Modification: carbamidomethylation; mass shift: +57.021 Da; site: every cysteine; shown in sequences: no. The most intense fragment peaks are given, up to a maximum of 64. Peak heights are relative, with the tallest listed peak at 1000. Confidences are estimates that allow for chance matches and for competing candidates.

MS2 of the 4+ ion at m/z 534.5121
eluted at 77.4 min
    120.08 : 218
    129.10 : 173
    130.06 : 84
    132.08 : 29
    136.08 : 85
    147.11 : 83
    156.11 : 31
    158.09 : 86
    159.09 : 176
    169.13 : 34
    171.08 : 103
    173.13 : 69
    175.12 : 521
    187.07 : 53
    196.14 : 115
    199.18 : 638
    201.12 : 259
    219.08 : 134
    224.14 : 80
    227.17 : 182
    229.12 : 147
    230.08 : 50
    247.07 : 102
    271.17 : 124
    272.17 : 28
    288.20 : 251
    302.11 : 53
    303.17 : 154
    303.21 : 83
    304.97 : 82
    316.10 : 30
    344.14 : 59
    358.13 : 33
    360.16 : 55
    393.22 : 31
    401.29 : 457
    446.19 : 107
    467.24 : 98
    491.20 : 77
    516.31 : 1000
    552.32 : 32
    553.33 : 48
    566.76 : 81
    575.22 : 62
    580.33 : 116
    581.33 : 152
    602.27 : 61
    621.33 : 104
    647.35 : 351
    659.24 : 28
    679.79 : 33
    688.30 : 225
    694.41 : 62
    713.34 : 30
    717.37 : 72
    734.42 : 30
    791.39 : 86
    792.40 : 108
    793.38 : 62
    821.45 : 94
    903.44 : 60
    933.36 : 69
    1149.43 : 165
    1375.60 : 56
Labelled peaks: 516.31 = y4, 199.18 = a2, 175.12 = y1, 401.29 = y3, 647.35 = y5, 201.12 = internal DL-28, 288.20 = y2, 688.30 = b12(2+), 227.17 = b2, 159.09 = imm. W, 229.12 = internal DL, 219.08 = internal MD-28, 271.17 = y2-17, 247.07 = internal MD, 158.09 = y1-17, 566.76 = b9(2+), 491.20 = internal TDHH, 717.37 = b6, 602.27 = b10(2+), 903.44 = b7, 1375.60 = b12, 360.16 = internal DLM, 187.07 = internal N[Deamidated]A, 230.08 = internal NN[Deamidated], 679.79 = b12-17(2+), 358.13 = internal NN[Deamidated]AG
Best match: LITDHHWNN[Deamidated]AGDLMDLIR
Chance of being right: 0.55
Also possible: LITDHHWN[Deamidated]NAGDLMDLIR (0.45)
Source protein: Translation initiation factor eIF2B subunit beta (Eif2b2, Q99LD9)

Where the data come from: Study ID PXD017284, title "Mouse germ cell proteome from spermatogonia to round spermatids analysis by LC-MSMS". The material is from Mus musculus. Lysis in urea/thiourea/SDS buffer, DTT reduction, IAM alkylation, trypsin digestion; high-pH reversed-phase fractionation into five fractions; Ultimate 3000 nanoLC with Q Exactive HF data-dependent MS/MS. The protease used was trypsin. Note that the data were acquired on Q Exactive HF with HCD fragmentation.